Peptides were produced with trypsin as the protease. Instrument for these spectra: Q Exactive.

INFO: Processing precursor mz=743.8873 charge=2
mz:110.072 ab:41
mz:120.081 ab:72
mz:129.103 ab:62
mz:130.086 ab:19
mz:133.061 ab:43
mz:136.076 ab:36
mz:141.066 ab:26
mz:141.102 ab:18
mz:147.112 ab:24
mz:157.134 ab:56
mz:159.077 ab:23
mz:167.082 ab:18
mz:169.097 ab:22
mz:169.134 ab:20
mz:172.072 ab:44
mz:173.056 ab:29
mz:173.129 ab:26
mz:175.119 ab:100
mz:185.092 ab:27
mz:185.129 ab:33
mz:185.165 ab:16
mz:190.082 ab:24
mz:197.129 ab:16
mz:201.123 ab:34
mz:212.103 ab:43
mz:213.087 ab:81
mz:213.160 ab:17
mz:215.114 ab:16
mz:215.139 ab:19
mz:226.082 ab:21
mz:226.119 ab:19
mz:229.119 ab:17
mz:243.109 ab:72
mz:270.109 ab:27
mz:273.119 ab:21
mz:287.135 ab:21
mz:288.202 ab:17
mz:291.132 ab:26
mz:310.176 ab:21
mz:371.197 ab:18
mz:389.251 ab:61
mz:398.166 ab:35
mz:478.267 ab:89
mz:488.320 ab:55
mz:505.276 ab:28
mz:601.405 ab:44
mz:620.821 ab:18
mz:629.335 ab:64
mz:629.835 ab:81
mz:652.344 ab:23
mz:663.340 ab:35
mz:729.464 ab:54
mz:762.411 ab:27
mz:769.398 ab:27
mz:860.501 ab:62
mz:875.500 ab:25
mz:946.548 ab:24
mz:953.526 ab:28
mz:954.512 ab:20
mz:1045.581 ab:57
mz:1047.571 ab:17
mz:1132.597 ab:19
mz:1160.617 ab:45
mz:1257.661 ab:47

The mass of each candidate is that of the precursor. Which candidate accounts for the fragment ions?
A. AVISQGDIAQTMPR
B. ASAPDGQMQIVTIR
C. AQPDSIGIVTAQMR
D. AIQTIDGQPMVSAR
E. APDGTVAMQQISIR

B, ASAPDGQMQIVTIR. Number of matched b and y ions: 1 for A, 12 for B, 1 for C, 2 for D and 5 for E.

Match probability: 0.99
Peaks accounted for:
* 141.066 = b2-H2O
* 159.077 = b2
* 175.119 = y1
* 212.103 = b3-H2O
* 270.109 = internal PDG
* 288.202 = y2
* 389.251 = y3
* 398.166 = internal PDGQ
* 488.320 = y4
* 601.405 = y5
* 620.821 = y11-NH3++
* 629.335 = y11++
* 629.835 = y11++ M+1
* 729.464 = y6
* 860.501 = y7
* 1045.581 = y9
* 1160.617 = y10
* 1257.661 = y11